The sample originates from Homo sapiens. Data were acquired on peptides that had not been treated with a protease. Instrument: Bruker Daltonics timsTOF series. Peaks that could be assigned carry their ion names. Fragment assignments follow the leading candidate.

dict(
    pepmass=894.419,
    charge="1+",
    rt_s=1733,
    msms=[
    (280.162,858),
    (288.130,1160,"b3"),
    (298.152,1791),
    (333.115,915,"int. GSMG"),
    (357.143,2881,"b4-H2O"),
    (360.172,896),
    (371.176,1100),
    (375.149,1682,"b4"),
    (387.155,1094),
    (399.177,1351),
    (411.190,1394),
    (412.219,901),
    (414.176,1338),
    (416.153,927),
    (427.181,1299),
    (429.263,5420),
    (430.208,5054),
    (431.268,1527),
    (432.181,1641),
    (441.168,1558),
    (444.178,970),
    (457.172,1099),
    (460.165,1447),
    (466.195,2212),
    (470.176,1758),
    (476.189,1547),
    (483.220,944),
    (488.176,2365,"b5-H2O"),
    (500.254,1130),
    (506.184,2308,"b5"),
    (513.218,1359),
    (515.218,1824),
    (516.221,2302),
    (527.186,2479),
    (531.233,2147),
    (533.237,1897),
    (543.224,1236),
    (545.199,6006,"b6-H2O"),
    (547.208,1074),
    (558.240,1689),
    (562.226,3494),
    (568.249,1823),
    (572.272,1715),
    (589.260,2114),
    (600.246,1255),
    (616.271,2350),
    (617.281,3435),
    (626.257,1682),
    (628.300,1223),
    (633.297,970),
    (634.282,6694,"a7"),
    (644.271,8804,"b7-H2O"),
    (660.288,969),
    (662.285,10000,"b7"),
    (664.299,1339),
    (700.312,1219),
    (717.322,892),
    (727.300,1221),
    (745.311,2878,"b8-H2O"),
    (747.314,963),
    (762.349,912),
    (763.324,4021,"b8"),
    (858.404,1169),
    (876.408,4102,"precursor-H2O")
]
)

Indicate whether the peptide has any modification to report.
No, none to report.

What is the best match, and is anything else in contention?
TEGSMGVTL
Reliability: 99%